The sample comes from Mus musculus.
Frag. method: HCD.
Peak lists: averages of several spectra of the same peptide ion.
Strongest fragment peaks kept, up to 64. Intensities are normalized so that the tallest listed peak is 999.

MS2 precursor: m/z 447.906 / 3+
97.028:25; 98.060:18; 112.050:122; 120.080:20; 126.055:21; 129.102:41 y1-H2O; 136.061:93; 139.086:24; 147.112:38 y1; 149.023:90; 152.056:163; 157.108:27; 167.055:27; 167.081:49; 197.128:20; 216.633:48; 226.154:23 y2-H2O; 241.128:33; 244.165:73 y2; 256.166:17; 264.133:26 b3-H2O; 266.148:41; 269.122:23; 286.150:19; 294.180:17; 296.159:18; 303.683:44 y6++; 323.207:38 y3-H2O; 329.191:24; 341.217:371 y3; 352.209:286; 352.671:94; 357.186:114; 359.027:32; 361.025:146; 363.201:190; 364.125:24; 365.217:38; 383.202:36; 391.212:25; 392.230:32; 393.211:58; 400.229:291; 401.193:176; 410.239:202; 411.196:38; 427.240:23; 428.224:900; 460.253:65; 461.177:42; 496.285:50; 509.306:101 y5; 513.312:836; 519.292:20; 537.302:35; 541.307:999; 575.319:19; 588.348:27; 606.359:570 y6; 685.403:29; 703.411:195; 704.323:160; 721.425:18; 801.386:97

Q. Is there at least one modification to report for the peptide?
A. Modified: yes (cyclisation to pyroglutamate on E1).

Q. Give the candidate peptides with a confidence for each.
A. E[-18.0106]AVEEPVPAPPPK
Conf.: 90%
Alternatives: E[-18.0106]AVEEVPPAPPPK, probability 5%
The peaks leave doubt about the order of one residue pair.